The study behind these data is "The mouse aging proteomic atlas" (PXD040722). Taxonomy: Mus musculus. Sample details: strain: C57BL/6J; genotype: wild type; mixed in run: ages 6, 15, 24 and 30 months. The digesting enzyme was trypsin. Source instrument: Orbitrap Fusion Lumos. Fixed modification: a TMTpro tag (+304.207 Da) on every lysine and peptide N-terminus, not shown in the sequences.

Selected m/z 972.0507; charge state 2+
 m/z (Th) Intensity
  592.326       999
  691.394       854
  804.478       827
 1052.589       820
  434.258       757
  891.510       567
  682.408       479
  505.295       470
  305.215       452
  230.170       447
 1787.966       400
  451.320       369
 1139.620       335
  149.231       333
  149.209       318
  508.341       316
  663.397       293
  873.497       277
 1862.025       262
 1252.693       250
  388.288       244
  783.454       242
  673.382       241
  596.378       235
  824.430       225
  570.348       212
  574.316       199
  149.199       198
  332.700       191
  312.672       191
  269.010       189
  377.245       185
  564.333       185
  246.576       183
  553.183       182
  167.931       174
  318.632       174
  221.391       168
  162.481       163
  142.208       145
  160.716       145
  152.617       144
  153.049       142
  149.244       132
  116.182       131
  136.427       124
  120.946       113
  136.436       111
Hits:
#1 EASVLSPTATSSGK (0.99)
Formula: C71[13C]14H145N17[15N]4O29; Calculated monoisotopic mass: 1942.0868 Da; Share of listed intensity explained: 59%; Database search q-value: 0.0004; Source protein: Nascent polypeptide-associated complex subunit alpha, muscle-specific form (Naca, P70670)
Fragment ions: 305.215 (whole tag) | 434.258 (b1) | 451.320 (y1) | 505.295 (b2) | 508.341 (y2) | 564.333 (a3) | 574.316 (b3-H2O) | 592.326 (b3) | 663.397 (a4) | 673.382 (b4-H2O) | 682.408 (y4) | 691.394 (b4) | 783.454 (y5) | 804.478 (b5) | 873.497 (b6-H2O) | 891.510 (b6) | 1052.589 (y8) | 1139.620 (y9)